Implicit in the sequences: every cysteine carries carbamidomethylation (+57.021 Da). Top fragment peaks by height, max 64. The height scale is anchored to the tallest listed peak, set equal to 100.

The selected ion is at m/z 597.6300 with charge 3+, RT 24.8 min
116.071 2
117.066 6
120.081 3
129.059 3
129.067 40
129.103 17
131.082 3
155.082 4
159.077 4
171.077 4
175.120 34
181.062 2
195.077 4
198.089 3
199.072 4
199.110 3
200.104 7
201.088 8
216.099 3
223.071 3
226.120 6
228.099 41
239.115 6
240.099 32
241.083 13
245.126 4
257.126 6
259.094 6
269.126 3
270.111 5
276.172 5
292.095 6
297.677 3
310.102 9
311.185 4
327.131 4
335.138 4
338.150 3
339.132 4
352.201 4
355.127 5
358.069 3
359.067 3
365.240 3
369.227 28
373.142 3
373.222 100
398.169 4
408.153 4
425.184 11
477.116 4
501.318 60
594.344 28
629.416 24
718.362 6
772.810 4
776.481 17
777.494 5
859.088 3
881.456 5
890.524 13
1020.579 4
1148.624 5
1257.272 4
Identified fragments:
y1: 175.120
y2: 276.172
y3: 373.222
y4: 501.318
y5: 629.416
y6: 776.481
y7: 890.524
y9: 1148.624
y12^2: 718.362
b2: 228.099
b3-H2O: 338.150
b3-NH3: 339.132
b4-H2O: 425.184
a2: 200.104
SA-CO internal: 131.082
SA internal: 159.077
QS-H2O internal: 198.089
PT internal: 199.110
AE internal: 201.088
QS internal: 216.099
EE-H2O internal: 241.083
QQ internal: 257.126
EE internal: 259.094
immonium F: 120.081
Match: (+42.01)-GQQSAEEENFKKPTR 99%
Modified residues: acetylation on the N-terminus
Mass error: +4.8 ppm
Precursor neutral mass: 1789.868 Da
Residues whose order the peaks leave open: G1-Q2, S4-E6

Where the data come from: The specimen is from Homo sapiens. The digestion used trypsin. Method used for fragmentation: HCD.